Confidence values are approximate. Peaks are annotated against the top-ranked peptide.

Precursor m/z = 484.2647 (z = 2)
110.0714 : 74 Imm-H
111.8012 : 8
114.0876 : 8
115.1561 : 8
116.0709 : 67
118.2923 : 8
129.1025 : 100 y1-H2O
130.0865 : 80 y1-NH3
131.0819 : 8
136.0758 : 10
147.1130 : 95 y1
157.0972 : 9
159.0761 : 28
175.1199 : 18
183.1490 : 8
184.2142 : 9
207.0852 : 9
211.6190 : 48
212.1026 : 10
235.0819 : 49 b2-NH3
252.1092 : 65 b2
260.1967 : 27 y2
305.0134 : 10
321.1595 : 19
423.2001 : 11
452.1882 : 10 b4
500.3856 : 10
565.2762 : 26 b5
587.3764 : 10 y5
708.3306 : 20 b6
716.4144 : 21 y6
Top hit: NHEALE[Methyl]IK - 0.90
PTMs: methylation on E6 | Theoretical neutral mass: 966.5134 Da | Share of listed intensity explained: 65% | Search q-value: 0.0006 | Source protein: Large ribosomal subunit protein uL10 (rplJ, P42923) | Order not shown by the fragments: N1-H2

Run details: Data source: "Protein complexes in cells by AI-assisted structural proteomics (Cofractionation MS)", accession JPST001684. Source organism: Bacillus subtilis subsp. subtilis str. 168. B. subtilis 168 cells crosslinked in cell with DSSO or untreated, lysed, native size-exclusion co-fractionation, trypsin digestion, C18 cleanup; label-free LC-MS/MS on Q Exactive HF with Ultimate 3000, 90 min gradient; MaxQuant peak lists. Recorded for this sample: strain: 168. Protease used: trypsin.